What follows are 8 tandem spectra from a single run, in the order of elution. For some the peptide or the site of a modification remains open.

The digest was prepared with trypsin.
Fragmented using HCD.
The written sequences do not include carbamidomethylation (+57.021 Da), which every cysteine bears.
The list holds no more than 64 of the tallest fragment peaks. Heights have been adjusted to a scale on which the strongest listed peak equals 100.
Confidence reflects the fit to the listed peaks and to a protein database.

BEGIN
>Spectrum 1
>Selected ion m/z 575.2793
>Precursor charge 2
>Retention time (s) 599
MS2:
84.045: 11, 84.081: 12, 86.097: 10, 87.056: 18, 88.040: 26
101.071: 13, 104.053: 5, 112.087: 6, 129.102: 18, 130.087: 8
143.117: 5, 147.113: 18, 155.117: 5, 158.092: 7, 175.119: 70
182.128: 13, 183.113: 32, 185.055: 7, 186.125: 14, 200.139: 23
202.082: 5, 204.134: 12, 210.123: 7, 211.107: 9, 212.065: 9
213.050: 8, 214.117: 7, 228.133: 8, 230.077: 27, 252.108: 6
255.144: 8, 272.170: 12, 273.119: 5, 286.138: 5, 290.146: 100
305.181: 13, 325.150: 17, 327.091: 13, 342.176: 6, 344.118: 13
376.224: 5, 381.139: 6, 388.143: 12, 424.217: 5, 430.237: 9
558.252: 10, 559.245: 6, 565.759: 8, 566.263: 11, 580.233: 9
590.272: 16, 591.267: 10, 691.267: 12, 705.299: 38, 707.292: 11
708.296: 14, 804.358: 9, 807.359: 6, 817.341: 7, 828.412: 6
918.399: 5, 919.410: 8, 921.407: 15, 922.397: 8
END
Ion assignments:
147.11 y1 +K
204.13 y2 +G
305.18 y3 +T
580.23 y5 +CD
708.30 y6 +Q
807.36 y7 +V
921.41 y8 +N
228.13 b2 +QV
342.18 b3 +N
129.10 y1-18
130.09 y1-17
186.13 y2-18
691.27 y6-17
210.12 b2-18
211.11 b2-17
325.15 b3-17
424.22 b4-17
101.07 a1
200.14 a2
565.76 parent-18^2+
566.26 parent-17^2+
84.05 imm. Q-17
84.08 imm. K-17
87.06 imm. N
88.04 imm. D
Candidate peptides:
* QVNVQCDTGK at M+1	90%
Mods: only the fixed ones
Molecular formula: C45H77N15O18S
Share of listed intensity explained: 37%
Measured neutral mass: 1148.544 Da (M+1 peak)
Order not shown by the fragments: Q1-V2, C6-D7

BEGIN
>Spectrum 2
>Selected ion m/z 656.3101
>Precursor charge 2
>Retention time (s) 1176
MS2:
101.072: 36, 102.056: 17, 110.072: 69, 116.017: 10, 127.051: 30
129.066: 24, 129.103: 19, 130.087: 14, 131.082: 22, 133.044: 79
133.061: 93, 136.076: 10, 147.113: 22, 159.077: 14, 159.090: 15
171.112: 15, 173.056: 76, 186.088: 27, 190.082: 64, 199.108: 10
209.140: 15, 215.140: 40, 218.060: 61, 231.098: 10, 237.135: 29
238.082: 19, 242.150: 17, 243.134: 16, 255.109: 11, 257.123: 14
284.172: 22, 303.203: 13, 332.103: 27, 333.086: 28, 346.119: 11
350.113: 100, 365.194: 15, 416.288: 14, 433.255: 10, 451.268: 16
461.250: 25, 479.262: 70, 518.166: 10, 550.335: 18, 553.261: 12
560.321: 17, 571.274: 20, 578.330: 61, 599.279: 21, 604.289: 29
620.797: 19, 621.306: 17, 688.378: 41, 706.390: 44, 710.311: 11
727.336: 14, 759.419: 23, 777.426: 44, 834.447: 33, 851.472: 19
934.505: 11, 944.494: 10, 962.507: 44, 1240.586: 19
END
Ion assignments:
133.06 y1 +N
190.08 y2 +G
350.11 y3 +C
243.13 b2 +EI
479.26 b4 +VH
578.33 b5 +V
706.39 b6 +Q
777.43 b7 +A
834.45 b8 +G
962.51 b9 +Q
173.06 y2-17
332.10 y3-18
333.09 y3-17
518.17 y5-17
461.25 b4-18
560.32 b5-18
688.38 b6-18
759.42 b7-18
944.49 b9-18
553.26 b10-17^2+
102.06 a1
215.14 a2
451.27 a4
550.34 a5
934.51 a9
129.07 internal-AG
186.09 internal-GQ
209.14 internal-VH-28
218.06 internal-CG
237.14 internal-VH
257.12 internal-QAG
346.12 internal-GQC
365.19 internal-HVQ
101.07 imm. Q
110.07 imm. H
133.04 imm. C(cam)
Candidate peptides:
* EIVHVQAGQCGN	99%
Mods: only the fixed ones
Molecular formula: C53H86N18O19S
Share of listed intensity explained: 74%
Measured neutral mass: 1310.606 Da
Order not shown by the fragments: E1-I2, V3-H4

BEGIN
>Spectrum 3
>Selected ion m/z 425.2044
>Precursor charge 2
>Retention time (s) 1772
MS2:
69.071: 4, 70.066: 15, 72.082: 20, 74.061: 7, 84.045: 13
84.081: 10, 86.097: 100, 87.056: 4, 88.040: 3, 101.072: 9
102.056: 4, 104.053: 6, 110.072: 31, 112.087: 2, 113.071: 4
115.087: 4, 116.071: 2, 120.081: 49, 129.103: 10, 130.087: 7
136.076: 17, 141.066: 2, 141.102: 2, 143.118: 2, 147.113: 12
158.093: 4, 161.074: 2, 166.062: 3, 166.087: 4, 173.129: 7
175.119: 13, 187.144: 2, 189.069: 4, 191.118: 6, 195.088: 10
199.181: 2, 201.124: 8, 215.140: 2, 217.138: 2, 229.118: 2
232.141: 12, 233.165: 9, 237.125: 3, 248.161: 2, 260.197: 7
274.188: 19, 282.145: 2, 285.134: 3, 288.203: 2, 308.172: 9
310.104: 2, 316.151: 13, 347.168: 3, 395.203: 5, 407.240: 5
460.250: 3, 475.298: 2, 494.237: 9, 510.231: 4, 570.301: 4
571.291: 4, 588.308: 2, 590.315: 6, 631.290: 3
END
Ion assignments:
175.12 y1 +R
232.14 y2 +G
347.17 y3 +D
494.24 y4 +F
631.29 y5 +H
316.15 y5^2+
158.09 y1-17
191.12 a2
88.04 imm. D
110.07 imm. H
112.09 imm. R-17
120.08 imm. F
Candidate peptides:
* AFHFDGR	80%
* other	20%
Measured neutral mass: 848.394 Da

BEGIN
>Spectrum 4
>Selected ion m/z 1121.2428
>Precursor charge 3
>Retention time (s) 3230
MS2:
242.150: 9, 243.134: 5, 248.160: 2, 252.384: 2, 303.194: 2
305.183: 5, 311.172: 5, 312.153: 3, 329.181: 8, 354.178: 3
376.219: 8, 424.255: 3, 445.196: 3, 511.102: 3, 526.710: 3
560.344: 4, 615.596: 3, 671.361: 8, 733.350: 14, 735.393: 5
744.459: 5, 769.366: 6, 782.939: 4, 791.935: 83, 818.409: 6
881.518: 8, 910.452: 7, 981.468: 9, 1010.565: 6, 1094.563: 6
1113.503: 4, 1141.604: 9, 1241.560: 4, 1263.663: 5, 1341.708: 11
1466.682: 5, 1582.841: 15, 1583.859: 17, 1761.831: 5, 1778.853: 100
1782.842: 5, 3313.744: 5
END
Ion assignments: -
Candidate peptides: not identified
Measured neutral mass: 3360.707 Da

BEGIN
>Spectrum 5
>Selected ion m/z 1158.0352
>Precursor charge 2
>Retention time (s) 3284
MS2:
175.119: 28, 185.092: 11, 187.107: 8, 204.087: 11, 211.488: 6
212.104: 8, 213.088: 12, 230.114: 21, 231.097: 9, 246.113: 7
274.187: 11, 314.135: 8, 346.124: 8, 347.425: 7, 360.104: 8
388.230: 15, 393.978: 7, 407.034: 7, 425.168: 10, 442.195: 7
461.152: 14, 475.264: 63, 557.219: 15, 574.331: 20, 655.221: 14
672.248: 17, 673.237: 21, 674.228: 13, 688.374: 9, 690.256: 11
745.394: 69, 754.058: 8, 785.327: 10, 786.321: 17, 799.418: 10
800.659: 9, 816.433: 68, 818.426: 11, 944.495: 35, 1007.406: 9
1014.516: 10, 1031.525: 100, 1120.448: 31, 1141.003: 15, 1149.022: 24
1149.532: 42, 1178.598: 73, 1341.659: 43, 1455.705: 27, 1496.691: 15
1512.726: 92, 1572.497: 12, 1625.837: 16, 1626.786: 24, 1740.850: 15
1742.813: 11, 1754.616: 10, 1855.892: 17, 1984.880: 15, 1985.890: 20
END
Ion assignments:
175.12 y1 +R
274.19 y2 +V
388.23 y3 +N
475.26 y4 +S
574.33 y5 +V
688.37 y6 +N
745.39 y7 +G
816.43 y8 +A
944.50 y9 +Q
1031.53 y10 +S
1178.60 y11 +F
1341.66 y12 +Y
1455.71 y13 +N
1512.73 y14 +G
1740.85 y16 +DL
1855.89 y17 +D
1984.88 y18 +E
230.11 b2 +QT
690.26 b6
799.42 y8-17
1014.52 y10-17
212.10 b2-18
213.09 b2-17
314.14 b3-17
442.20 b4-18
557.22 b5-18
672.25 b6-18
673.24 b6-17
785.33 b7-18
786.32 b7-17
1120.45 b10-17
1149.02 parent-18^2+
1149.53 parent-17^2+
187.11 internal-VS
231.10 internal-TE
346.12 internal-TED
360.10 internal-EDD
461.15 internal-TEDD
1985.89 y18 M+1
Candidate peptides:
* QTTEDDLGNYFSQAGNVSNVR	99%
Mods: none
Molecular formula: C96H147N29O38
Share of listed intensity explained: 82%
Measured neutral mass: 2314.056 Da
Order not shown by the fragments: Q1-T2

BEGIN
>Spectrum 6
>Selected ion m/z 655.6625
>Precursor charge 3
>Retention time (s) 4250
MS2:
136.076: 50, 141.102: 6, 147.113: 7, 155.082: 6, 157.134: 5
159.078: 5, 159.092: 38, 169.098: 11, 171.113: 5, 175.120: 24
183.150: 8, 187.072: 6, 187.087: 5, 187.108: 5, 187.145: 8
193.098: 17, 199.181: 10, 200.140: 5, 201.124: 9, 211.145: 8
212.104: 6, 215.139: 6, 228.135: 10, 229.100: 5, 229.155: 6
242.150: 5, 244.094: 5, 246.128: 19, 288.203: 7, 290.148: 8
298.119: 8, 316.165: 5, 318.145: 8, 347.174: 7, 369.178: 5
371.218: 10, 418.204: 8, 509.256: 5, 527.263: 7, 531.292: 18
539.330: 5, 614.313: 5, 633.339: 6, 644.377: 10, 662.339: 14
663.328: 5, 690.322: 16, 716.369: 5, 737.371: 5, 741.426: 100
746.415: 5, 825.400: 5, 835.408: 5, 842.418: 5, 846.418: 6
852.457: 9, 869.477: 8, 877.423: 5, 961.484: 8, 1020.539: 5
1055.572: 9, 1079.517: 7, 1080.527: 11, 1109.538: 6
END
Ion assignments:
175.12 y1 +R
290.15 y2 +D
418.20 y3 +Q
531.29 y4 +I
644.38 y5 +L
741.43 y6 +P
371.22 y6^2+
869.48 y7 +Q
1055.57 y8 +W
318.15 b3 +GYP
690.32 b7
852.46 y7-17
193.10 a2
141.10 internal-PA-28
155.08 internal-GP
169.10 internal-PA
183.15 internal-PL-28
211.15 internal-PL
212.10 internal-GPG
242.15 internal-IQ
244.09 internal-QD
316.17 internal-PAF
527.26 internal-PAFGPG
136.08 imm. Y
159.09 imm. W
Candidate peptides:
* GYPAFGPGYWQPLIQDR	99%
Mods: none
Molecular formula: C94H129N23O24
Share of listed intensity explained: 60%
Measured neutral mass: 1963.966 Da
Order not shown by the fragments: G1-P3, A4-P7, G8-Y9

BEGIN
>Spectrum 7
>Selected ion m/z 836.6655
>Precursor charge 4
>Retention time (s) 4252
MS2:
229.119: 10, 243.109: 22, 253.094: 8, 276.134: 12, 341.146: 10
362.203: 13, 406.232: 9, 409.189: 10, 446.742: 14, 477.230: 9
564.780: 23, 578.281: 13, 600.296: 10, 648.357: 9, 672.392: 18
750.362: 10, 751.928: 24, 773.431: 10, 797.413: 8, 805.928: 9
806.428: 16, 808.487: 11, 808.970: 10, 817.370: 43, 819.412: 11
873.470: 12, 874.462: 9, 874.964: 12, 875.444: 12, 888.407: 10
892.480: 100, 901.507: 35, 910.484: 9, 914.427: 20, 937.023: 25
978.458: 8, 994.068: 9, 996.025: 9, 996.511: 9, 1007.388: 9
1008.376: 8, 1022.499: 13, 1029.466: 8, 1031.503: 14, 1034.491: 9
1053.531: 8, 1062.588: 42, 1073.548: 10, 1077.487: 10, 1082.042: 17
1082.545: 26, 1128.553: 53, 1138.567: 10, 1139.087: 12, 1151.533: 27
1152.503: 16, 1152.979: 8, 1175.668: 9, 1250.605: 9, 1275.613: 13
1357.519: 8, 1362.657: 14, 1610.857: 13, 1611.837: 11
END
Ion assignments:
672.39 y5
773.43 y6 +T
910.48 y7 +H
1073.55 y8 +Y
1610.86 y13
805.93 y13^2+
874.46 y14^2+ +H
996.03 y17^2+ +GSV
1053.53 y18^2+ +D
1082.04 y19^2+ +G
1138.57 y20^2+ +L
892.48 y7-18
446.74 y7-18^2+
797.41 y13-17^2+
806.43 y13^2+ M+1
874.96 y14^2+ M+1
1082.55 y19^2+ M+1
Candidate peptides:
* FGQNDYIDLLGDGSVHPAQLQYHTPTWLR at M+2	60%
* FGQN(+0.98)DYIDLLGDGSVHPAQLQYHTPTWLR at M+1	25%
* other	15%
Either deamidation, or the instrument picked a heavier isotope.
Measured neutral mass: 3342.633 Da (M+2 peak)

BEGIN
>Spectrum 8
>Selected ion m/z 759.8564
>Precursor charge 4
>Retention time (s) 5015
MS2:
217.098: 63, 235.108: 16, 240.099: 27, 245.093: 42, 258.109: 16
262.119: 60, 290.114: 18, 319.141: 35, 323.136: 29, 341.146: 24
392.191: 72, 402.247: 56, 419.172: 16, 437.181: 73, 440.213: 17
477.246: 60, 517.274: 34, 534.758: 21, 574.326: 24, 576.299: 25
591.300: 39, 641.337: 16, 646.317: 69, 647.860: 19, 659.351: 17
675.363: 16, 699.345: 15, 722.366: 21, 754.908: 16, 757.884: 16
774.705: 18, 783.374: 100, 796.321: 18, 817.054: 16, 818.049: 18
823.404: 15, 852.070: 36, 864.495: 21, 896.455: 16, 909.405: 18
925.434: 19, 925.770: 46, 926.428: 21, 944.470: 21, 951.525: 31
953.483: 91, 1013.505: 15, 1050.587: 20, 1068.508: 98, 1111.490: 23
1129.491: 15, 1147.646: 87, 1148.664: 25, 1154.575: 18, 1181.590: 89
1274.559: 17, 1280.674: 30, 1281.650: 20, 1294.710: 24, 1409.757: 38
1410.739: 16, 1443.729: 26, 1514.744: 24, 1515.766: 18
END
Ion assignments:
402.25 y3 +LNR
517.27 y4 +D
646.32 y5 +E
783.37 y6 +H
392.19 y6^2+
896.46 y7 +L
953.48 y8 +G
477.25 y8^2+
1068.51 y9 +D
534.76 y9^2+
1181.59 y10 +L
591.30 y10^2+
1443.73 y12 +YV
722.37 y12^2+
757.88 y13^2+ +A
823.40 y14^2+ +M
944.47 y16^2+ +EL
699.35 y18^3+ +AH
852.07 y22^3+
925.43 y24^3+ +GY
262.12 b2 +FN
319.14 b3 +G
245.09 b2-17
235.11 internal-AY
925.77 y24^3+ M+1
Candidate peptides:
* FNGYSQQDAHELMAYVLDGLHEDLNR at M+1	90%
Mods: none
Molecular formula: C132H195N37O44S
Share of listed intensity explained: 53%
Measured neutral mass: 3035.396 Da (M+1 peak)
Order not shown by the fragments: F1-N2, S5-D8, A9-H10, E11-L12, Y15-V16, L24-R26